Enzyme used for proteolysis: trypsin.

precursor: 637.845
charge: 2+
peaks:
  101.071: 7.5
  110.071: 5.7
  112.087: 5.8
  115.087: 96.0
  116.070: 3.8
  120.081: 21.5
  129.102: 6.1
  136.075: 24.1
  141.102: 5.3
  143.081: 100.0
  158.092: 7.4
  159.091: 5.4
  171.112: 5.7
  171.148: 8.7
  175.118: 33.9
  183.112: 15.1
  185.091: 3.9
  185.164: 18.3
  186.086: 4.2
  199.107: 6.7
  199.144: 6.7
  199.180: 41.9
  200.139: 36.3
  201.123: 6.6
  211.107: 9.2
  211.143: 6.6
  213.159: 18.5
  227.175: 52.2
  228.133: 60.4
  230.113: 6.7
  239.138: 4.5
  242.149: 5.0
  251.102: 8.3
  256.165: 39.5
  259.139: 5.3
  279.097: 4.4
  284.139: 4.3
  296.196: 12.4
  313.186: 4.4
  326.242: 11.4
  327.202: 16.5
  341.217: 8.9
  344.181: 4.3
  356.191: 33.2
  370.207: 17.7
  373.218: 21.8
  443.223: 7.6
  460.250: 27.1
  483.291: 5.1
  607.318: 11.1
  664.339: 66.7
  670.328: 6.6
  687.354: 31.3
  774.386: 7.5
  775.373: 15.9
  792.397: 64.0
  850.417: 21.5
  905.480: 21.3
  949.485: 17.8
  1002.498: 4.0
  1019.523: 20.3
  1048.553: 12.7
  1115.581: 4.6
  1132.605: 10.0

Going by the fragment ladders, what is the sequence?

Precursor (2+) at m/z 637.845: neutral mass 1273.675 Da.

y ladder from the C-terminus, baseline water + proton = 19.018:
y1 175.118: +156.100 = R
y3 373.218: +198.100 = a gap consistent with P + T
y4 460.250: +87.032 = S
y5 607.318: +147.068 = F
y6 664.339: +57.021 = G
y7 792.397: +128.058 = Q
y8 905.480: +113.083 = L/I
y9 1019.523: +114.043 = N
y10 1132.605: +113.082 = L/I
From: last y ion; to: whole peptide (MH+); difference: 142.08 = a gap consistent with A + A

b ions: N-terminus first, starting mass one proton (1.007):
b ion 143.081: +142.074 = a gap consistent with A + A
b ion 256.165: +113.084 = L/I
b ion 370.207: +114.042 = N
b ion 483.291: +113.084 = L/I

What the steps support is <142.074>LNLQGFS<198.100>R; they leave the rest open. L is written for L/I.

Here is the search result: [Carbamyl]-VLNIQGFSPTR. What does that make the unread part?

142.074: [Carbamyl]-V, 142.074 by calculation
198.100: PT, 198.100 by calculation
The peptide's calculated mass is 1273.678 Da.

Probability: 0.85
Fragment assignments:
m/z 143.08: b1
m/z 115.09: a1
m/z 664.34: y6
m/z 792.40: y7
m/z 228.13: internal LN
m/z 256.17: b2
m/z 200.14: internal LN-CO
m/z 175.12: y1
m/z 356.19: y3-NH3
m/z 460.25: y4
m/z 373.22: y3
m/z 120.08: imm F
m/z 905.48: y8
m/z 1019.52: y9
m/z 370.21: b3
m/z 775.37: y7-NH3
m/z 607.32: y5
m/z 1132.61: y10
m/z 341.22: internal LNI
m/z 443.22: y4-NH3
m/z 101.07: imm Q
m/z 774.39: y7-H2O
m/z 158.09: y1-NH3
m/z 199.11: internal PT
m/z 112.09: imm R-NH3
m/z 171.11: internal PT-CO
m/z 259.14: y2-NH3
m/z 483.29: b4
m/z 242.15: internal IQ
m/z 1115.58: y10-NH3
m/z 186.09: internal QG
m/z 1002.50: y9-NH3
m/z 185.09: internal SP